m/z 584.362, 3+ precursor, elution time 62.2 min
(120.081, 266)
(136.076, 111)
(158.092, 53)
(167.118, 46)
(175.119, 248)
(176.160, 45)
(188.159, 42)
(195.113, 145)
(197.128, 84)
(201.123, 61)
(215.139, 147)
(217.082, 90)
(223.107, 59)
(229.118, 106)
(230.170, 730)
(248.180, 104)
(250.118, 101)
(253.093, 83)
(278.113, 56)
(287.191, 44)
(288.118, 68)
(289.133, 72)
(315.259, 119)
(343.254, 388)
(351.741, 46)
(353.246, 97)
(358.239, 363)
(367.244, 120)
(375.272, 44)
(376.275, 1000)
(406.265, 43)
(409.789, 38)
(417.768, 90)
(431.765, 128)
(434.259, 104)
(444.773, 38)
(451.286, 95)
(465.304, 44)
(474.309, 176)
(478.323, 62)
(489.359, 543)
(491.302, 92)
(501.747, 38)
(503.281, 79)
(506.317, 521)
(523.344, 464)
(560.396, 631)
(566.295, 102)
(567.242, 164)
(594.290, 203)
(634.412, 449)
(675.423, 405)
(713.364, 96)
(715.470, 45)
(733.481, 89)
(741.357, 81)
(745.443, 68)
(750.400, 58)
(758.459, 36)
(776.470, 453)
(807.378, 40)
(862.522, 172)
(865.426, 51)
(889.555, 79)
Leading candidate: LYK[TMT6plex]VEITDALK[TMT6plex] (near certain)
Formula: C76[13C]8H141N15[15N]2O22
Calculated mass: 1750.0646 Da
Cleavages seen: 8 of 10
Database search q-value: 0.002
Precursor neutral mass: 1750.064 Da
Residues the ladder does not order: L1-K3
Peak assignments:
m/z 376.275: y1
m/z 489.359: y2
m/z 560.396: y3
m/z 675.423: y4
m/z 776.470: y5
m/z 889.555: y6
m/z 634.412: b3
m/z 733.481: b4
m/z 367.244: b4(2+)
m/z 862.522: b5
m/z 431.765: b5(2+)
m/z 758.459: y5-H2O
m/z 715.470: b4-H2O
m/z 358.239: b4-H2O(2+)
m/z 197.128: int. IT-H2O
m/z 201.123: int. VE-CO
m/z 215.139: int. IT
m/z 217.082: int. TD
m/z 229.118: int. VE
m/z 288.118: int. TDA
m/z 136.076: immonium Y
m/z 230.170: intact tag

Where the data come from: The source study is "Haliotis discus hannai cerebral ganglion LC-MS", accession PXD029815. Species sampled: Haliotis discus hannai. Ganglia lysed in urea/SDS buffer, trypsin digested, desalted, TMT 10-plex labelled, high-pH C18 fractionated into 10 fractions; EASY-nLC 1200 with Q Exactive HF-X, positive DDA, top-40 HCD. Recorded for this sample: run type: fraction series; material: cerebral ganglion; time of day: 00:00 (group D) and 12:00 (group L) mixed in TMT set. Digest: trypsin. Fragmentation by HCD.